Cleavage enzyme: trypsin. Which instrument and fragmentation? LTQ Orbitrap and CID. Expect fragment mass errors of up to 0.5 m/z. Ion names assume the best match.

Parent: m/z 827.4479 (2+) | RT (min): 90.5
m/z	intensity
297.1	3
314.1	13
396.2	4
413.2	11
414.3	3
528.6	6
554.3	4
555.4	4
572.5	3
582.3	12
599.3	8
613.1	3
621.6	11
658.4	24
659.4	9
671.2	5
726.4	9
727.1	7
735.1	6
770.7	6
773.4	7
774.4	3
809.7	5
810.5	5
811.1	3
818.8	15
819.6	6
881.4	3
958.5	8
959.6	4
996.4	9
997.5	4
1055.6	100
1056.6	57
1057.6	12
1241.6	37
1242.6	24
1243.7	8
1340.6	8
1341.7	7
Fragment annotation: y_5 (658.4); y_6 (773.4); y_8 (958.5); y_9 (1055.6); y_10 (1241.6); y_10^2+ (621.6); y_11 (1340.6); y_12^2+ (735.1); b_3 (314.1); b_4 (413.2); b_5 (599.3); b_8 (881.4); b_9 (996.4); b_3-NH3 (297.1); b_4-NH3 (396.2); b_5-NH3 (582.3); y_12-H2O^2+ or y_12-NH3^2+ (726.4); b_4 13C (414.3); y_5 13C (659.4); y_6 13C (774.4); y_8 13C (959.6); b_9 13C (997.5); y_9 13C (1056.6); y_10 13C (1242.6); y_11 13C (1341.7)
Candidates, best first:
1) NAQVWPGKDLWALR: 99%
PTMs: none | Formula: C77H116N22O19 | Theoretical neutral mass: 1652.8787 Da | Explained intensity: 81% | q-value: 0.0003 | Order taken from the database: N1-A2, G7-K8, L10-R14